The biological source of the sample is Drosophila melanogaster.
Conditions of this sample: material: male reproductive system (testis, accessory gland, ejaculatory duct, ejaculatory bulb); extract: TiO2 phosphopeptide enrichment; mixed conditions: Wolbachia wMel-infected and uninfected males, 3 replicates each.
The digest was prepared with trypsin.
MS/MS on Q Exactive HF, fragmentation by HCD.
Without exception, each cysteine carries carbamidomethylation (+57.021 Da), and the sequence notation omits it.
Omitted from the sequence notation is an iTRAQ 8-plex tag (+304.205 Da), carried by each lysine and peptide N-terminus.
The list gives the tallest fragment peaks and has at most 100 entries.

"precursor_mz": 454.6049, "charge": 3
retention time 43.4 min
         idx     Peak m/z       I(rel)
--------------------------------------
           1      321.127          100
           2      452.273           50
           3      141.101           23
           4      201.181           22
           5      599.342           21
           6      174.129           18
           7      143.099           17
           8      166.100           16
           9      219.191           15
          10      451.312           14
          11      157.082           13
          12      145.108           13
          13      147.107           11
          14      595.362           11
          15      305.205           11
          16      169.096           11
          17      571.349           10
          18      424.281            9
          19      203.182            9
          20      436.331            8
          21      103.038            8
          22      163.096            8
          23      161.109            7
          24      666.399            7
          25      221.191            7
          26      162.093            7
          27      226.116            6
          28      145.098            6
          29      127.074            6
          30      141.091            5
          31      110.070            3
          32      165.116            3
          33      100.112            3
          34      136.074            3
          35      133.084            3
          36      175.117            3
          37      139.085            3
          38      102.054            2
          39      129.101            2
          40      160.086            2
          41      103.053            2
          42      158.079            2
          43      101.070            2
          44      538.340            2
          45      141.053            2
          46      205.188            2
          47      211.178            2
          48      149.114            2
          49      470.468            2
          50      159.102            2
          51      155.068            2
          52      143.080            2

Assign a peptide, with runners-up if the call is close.
FFPAGSK
Estimated confidence: 99%
Competing matches: none

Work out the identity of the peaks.
y1 +K = 451.312, y2 +S = 538.340, y3 +G = 595.362, y4 +A = 666.399, b1 +F = 452.273, b2 +F = 599.342, a1 = 424.281, a2 = 571.349, int(PAG) = 226.116, tag ion = 305.205

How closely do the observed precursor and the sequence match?
The expected m/z is 454.6061, making the error -2.6 ppm.

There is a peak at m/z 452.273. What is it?
The ion b1 accounts for m/z 452.273: the first residue (F), charge 1+.

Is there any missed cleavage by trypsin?
Zero.

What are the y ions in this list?
y1, y2, y3 and y4.